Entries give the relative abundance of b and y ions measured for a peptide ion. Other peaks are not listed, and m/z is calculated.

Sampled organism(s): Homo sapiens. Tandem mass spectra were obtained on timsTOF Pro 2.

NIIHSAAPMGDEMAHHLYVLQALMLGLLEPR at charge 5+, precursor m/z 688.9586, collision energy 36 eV
201.111[0.024] y3^2
272.172[0.318] y2
341.218[0.233] b3
399.248[0.467] y7^2
401.214[0.554] y3
478.277[0.133] b4
514.298[0.435] y4
565.309[0.292] b5
627.382[0.220] y5
636.346[0.249] b6
684.308[0.228] b13^2
684.404[0.645] y6
707.383[0.297] b7
788.356[0.223] b15^2
797.488[0.207] y7
856.885[0.363] b16^2
913.427[0.257] b17^2
928.528[0.172] y8
935.477[0.135] b9
994.959[1.000] b18^2
1041.613[0.191] y9
1044.493[0.207] b19^2
1101.035[0.164] b20^2
1107.525[0.053] b11
1165.064[0.133] b21^2
1200.583[0.323] b22^2
1236.568[0.146] b12
1257.125[0.149] b23^2
1575.704[0.143] b15

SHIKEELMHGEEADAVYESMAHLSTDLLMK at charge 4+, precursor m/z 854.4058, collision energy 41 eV
278.153[0.550] y2
504.321[0.493] y4
529.289[0.471] y9^2
553.277[0.829] b9^2
646.309[0.586] b11^2
673.844[0.636] y12^2
720.396[0.407] y6
724.362[0.421] b6
746.348[0.650] b13^2
803.862[1.000] b14^2
819.897[0.800] y14^2
839.380[0.579] b15^2
888.915[0.529] b16^2
920.512[0.543] y8
962.463[0.514] y17^2
968.487[0.393] b8
997.982[0.650] y18^2
1057.571[0.386] y9
1078.484[0.700] b19^2

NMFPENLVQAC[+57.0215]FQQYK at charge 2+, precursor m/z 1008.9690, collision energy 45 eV
246.091[0.217] b2
310.176[0.300] y2
393.159[1.000] b3
438.235[0.100] y3
566.293[0.483] y4
619.254[0.306] b5
713.362[0.617] y5
733.297[0.206] b6
846.381[0.372] b7
873.392[0.494] y6
944.429[0.256] y7
945.450[0.478] b8
1072.488[0.267] y8
1073.508[0.422] b9
1144.546[0.355] b10
1171.557[0.122] y9
1284.641[0.183] y10
1398.683[0.244] y11
1527.726[0.256] y12
1624.779[0.389] y13

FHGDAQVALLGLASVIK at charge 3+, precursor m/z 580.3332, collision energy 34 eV
260.197[0.210] y2
285.135[0.187] b2
328.643[0.251] b6^2
342.156[0.198] b3
378.177[0.204] b7^2
413.696[0.163] b8^2
446.297[0.218] y4
457.183[0.161] b4
517.334[0.117] y5
528.220[0.407] b5
630.419[0.049] y6
656.279[0.868] b6
687.440[1.000] y7
755.347[0.590] b7
800.524[0.467] y8
826.384[0.302] b8
913.608[0.440] y9
939.468[0.109] b9
984.645[0.222] y10
1052.552[0.113] b10
1083.714[0.125] y11
1109.574[0.068] b11

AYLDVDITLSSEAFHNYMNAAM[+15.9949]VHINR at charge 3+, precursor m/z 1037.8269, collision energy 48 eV
289.162[0.481] y2
348.192[0.412] b3
463.219[0.337] b4
464.245[0.412] y8^2
539.305[0.300] y4
562.287[0.583] b5
638.373[0.315] y5
677.314[0.342] b6
785.409[0.417] y6
790.398[0.358] b7
793.869[0.476] y13^2
856.446[0.230] y7
891.446[0.476] b8
927.483[0.267] y8
970.457[0.348] b17^2
1004.530[0.476] b9
1010.959[0.471] y17^2
1041.526[0.208] y9
1054.475[0.508] y18^2
1111.017[0.492] y19^2
1161.541[0.711] y20^2
1218.083[0.428] y21^2
1275.597[1.000] y22^2
1325.131[0.048] y23^2
1335.630[0.225] y11
1382.645[0.294] y24^2
1439.187[0.471] y25^2

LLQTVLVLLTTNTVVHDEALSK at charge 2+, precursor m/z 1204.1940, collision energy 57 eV
418.266[0.456] y4
456.282[0.281] b4
555.350[1.000] b5
668.434[0.485] b6
767.503[0.211] b7
799.394[0.772] y7
880.587[0.170] b8
898.463[0.263] y8
993.671[0.351] b9
1098.579[0.275] y10
1212.622[0.146] y11
1313.670[0.304] y12
1414.717[0.064] y13
1640.885[0.053] y15

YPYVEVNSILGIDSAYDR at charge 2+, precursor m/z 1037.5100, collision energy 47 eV
261.123[0.627] b2
290.146[0.379] y2
424.187[0.712] b3
453.209[0.438] y3
523.255[0.693] b4
524.246[0.261] y4
611.278[0.203] y5
652.298[0.235] b5
726.305[1.000] y6
751.366[0.327] b6
839.389[0.431] y7
896.411[0.667] y8
1009.495[0.235] y9
1065.525[0.654] b9
1323.654[0.366] y12
1463.742[0.229] b13
1551.765[0.118] y14

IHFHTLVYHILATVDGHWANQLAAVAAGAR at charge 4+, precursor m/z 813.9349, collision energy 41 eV
251.150[0.144] b2
398.219[0.157] b3
424.742[0.252] b7^2
445.252[0.210] y5
506.274[0.181] b8^2
521.294[0.173] y11^2
535.278[0.177] b4
544.320[0.280] y6
574.804[0.373] b9^2
615.357[0.561] y7
631.346[0.352] b10^2
636.325[0.266] b5
649.852[0.165] y13^2
686.394[1.000] y8
687.888[0.161] b11^2
718.381[0.099] y14^2
723.406[0.204] b12^2
746.892[0.153] y15^2
749.409[0.181] b6
773.930[0.291] b13^2
799.478[0.388] y9
804.406[0.206] y16^2
823.464[0.243] b14^2
848.478[0.229] b7
853.940[0.186] y17^2
880.978[0.435] b15^2
904.464[0.235] y18^2
909.489[0.159] b16^2
927.537[0.198] y10
939.982[0.243] y19^2
978.018[0.128] b17^2
996.524[0.472] y20^2
1011.541[0.276] b8
1041.580[0.082] y11
1053.066[0.173] y21^2
1071.058[0.175] b18^2
1106.576[0.159] b19^2
1112.617[0.146] y12
1121.596[0.239] y22^2
1148.600[0.085] b9
1163.598[0.250] b20^2
1203.127[0.113] y23^2
1227.627[0.068] b21^2
1261.684[0.175] b10
1298.696[0.161] y13
1319.688[0.132] b23^2
1404.740[0.047] b25^2